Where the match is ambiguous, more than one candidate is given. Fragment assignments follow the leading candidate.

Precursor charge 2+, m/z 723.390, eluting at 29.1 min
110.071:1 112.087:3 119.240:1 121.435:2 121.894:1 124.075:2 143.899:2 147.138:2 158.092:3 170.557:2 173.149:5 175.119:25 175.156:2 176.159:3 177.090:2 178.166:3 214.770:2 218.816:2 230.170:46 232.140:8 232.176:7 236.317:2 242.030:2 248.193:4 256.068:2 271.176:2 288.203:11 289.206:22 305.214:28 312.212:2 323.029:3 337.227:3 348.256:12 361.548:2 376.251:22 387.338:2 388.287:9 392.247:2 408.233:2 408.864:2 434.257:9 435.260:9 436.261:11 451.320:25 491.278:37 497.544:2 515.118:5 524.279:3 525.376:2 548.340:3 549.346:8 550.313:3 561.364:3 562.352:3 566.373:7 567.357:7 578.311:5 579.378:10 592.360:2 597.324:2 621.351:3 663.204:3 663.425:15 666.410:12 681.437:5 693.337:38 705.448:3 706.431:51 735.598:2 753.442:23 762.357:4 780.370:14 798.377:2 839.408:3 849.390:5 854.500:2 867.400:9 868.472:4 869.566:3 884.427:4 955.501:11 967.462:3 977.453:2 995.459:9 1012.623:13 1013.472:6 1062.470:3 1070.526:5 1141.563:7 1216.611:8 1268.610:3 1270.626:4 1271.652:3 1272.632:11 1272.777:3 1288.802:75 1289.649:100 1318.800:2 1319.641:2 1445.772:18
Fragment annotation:
693.337 b4
491.278 b2
305.214 cleaved tag
451.320 y1
753.442 y4
376.251 b1
1445.772 p
780.370 b5
348.256 a1
666.410 y3
955.501 y6
579.378 y2
867.400 b6
995.459 b7
1070.526 y7
849.390 b6-18
578.311 b3
868.472 y5
762.357 b5-18
967.462 a7
550.313 a3
561.364 y2-18
839.408 a6
562.352 y2-17
977.453 b7-18
Candidates, best first:
1. (tmtpro)-ADSDSSQK(tmtpro) (prob. 99%)
Modifications: a TMTpro tag on the N-terminus and a TMTpro tag on K8
Theoretical neutral mass: 1444.7655 Da
Explained intensity: 34%
Bond coverage: 7 of 7
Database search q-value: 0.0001
Protein: Rho guanine nucleotide exchange factor 2 (Arhgef2, Q60875)
Residues: 716-723
Observed mass: 1444.765 Da
Order not shown by the fragments: none

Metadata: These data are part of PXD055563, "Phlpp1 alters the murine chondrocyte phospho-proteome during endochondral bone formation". The specimen is from Mus musculus. Recorded for this sample: material: chondrocytes; extract: total protein (unenriched); fraction: 07. Digestion: trypsin. Tandem mass spectra were obtained on Orbitrap Fusion Lumos.